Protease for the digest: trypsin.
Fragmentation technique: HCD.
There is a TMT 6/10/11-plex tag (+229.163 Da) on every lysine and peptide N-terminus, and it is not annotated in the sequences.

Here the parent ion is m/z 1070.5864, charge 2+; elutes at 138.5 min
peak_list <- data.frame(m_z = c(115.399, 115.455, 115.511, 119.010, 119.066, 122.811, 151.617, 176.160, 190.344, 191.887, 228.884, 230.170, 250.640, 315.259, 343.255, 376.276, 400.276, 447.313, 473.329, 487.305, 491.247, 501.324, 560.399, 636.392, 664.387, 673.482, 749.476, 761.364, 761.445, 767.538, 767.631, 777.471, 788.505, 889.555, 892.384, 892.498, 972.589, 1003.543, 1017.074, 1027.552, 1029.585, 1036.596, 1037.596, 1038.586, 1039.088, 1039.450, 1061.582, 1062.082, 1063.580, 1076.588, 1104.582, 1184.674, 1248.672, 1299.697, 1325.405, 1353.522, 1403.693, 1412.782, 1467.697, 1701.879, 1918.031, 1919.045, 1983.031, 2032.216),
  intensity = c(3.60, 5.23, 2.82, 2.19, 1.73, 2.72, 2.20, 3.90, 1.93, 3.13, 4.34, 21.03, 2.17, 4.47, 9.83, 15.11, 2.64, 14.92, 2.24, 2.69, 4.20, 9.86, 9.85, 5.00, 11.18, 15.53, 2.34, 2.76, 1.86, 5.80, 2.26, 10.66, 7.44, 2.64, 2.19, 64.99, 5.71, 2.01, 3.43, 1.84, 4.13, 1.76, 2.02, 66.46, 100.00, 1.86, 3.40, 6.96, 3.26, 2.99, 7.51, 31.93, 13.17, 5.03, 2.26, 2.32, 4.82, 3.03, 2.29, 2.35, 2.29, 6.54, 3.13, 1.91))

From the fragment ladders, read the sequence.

The 2+ precursor ion, m/z 1070.5864, has neutral mass 2139.158 Da.

y-ion series, C-terminus onward, starting at 19.018 (water plus a proton):
y1 376.276: +357.258 = K(+229.16)
y2 447.313: +71.037 = A
y3 560.399: +113.086 = L/I
y4 673.482: +113.083 = L/I
y5 788.505: +115.023 = D
y6 889.555: +101.050 = T
y7 1036.596: +147.041 = M(+15.99)
y9 1248.672: +212.076 = a gap that fits D + P (order open)
From the last y ion to the whole peptide (MH+): 891.49 = an unread stretch

Stepping through the b ions from the N-terminus, beginning from a proton (1.007):
b1 343.255: +342.248 = L/I with the terminal +229.16
b2 400.276: +57.021 = G
b3 501.324: +101.048 = T
b4 664.387: +163.063 = Y
b5 777.471: +113.084 = L/I
b6 892.498: +115.027 = D
b8 1104.582: +212.084 = a gap that fits D + P (order open)
b? 1467.697: +363.115 = an unread stretch

Putting the steps together: LGTYLD[212.084 Da]M(ox)TDLLAK. This is not a full sequence. Leu and Ile weigh the same, so both are written L.

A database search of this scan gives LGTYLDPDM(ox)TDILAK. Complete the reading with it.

212.084 = PD (calculated 212.080)
The peptide's calculated mass is 2139.154 Da.

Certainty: 0.99
Fragment annotation: 230.170 is cleaved tag, 315.259 is a1, 343.255 is b1, 376.276 is y1, 400.276 is b2, 447.313 is y2, 473.329 is a3, 501.324 is b3, 560.399 is y3, 636.392 is a4, 664.387 is b4, 673.482 is y4, 749.476 is a5, 777.471 is b5, 788.505 is y5, 889.555 is y6, 892.498 is b6, 972.589 is y7-CH4SO, 1036.596 is y7, 1037.596 is y7 M+1, 1038.586 is precursor-CH4SO++, 1039.088 is precursor-CH4SO++ M+1, 1061.582 is precursor-H2O++, 1062.082 is precursor-NH3++, 1076.588 is a8, 1104.582 is b8, 1184.674 is y9-CH4SO, 1248.672 is y9, 1299.697 is y10-CH4SO, 1403.693 is b11-CH4SO, 1412.782 is y11-CH4SO, 1467.697 is b11